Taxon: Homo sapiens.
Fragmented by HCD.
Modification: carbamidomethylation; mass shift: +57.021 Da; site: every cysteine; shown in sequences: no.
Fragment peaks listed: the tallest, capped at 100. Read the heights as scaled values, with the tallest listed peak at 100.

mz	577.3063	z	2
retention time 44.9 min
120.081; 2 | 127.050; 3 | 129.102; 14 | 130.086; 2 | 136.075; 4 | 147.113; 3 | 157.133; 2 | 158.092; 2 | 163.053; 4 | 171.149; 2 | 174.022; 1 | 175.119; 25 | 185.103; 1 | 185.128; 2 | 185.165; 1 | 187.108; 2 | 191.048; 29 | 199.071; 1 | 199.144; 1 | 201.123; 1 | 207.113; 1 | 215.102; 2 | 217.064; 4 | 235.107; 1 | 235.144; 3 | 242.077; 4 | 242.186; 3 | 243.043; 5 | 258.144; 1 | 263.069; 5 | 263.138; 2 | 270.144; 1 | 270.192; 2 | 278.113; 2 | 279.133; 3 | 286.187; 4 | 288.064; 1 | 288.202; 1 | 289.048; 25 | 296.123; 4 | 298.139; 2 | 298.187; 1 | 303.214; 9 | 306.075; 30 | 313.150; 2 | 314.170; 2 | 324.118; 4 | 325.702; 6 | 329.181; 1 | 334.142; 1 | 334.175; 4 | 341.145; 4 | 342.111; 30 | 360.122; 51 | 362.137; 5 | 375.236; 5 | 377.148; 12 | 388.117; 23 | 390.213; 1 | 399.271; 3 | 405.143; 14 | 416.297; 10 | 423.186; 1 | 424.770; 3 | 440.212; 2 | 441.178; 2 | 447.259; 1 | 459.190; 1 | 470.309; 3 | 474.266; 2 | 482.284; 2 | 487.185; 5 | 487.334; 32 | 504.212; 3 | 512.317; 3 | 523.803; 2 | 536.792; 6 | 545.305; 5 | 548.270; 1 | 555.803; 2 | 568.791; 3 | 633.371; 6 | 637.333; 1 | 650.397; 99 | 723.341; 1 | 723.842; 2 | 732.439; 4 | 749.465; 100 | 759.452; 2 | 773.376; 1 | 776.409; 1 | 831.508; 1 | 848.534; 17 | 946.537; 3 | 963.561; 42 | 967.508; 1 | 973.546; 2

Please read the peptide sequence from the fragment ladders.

The precursor appears at m/z 577.3063 with charge 2+; its neutral mass is 1152.598 Da.

We read the y series from the C-terminus, starting from water plus a proton (19.018):
y1 175.119: +156.101 = R
y2 303.214: +128.095 = K
y3 416.297: +113.083 = L/I
y4 487.334: +71.037 = A
y5 650.397: +163.063 = Y
y6 749.465: +99.068 = V
y7 848.534: +99.069 = V
y8 963.561: +115.027 = D
Remaining mass between the last y ion and MH+: 190.04 = M(+15.99) with the terminal +43.01

The b series is read from the N-terminus and starts from a proton (1.007):
b1 191.048: +190.041 = M(+15.99) with the terminal +43.01
b2 306.075: +115.027 = D
b3 405.143: +99.068 = V
b4 504.212: +99.069 = V

The assignment is (+43.01)-M(+15.99)DVVYALKR, and calculation gives its mass as 1152.596 Da. Note that the steps do not separate L from I.

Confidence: near certain, 99%
Matched peaks: 136.075 (Imm-Y), 157.133 (int. AL-CO), 158.092 (y1-NH3+), 163.053 (a1+), 171.149 (int. VV-CO), 175.119 (y1+), 185.128 (int. AL), 187.108 (int. DV-CO), 191.048 (b1+), 199.144 (int. VV), 207.113 (int. YA-CO), 215.102 (int. DV), 235.107 (int. YA), 235.144 (int. VY-CO), 242.077 (b2-CH4SO+), 242.186 (int. LK), 263.138 (int. VY), 286.187 (y2-NH3+), 288.064 (b2-H2O+), 303.214 (y2+), 306.075 (b2+), 314.170 (int. DVV), 325.702 (y5++), 334.175 (int. VYA), 341.145 (b3-CH4SO+), 375.236 (y6++), 377.148 (a3+), 399.271 (y3-NH3+), 405.143 (b3+), 416.297 (y3+), 424.770 (y7++), 440.212 (b4-CH4SO+), 447.259 (int. VYAL), 470.309 (y4-NH3+), 482.284 (y8++), 487.334 (y4+), 504.212 (b4+), 545.305 (precursor-CH4SO++), 568.791 (precursor-NH3++), 633.371 (y5-NH3+), 650.397 (y5+), 732.439 (y6-NH3+), 749.465 (y6+), 831.508 (y7-NH3+), 848.534 (y7+), 946.537 (y8-NH3+), 963.561 (y8+)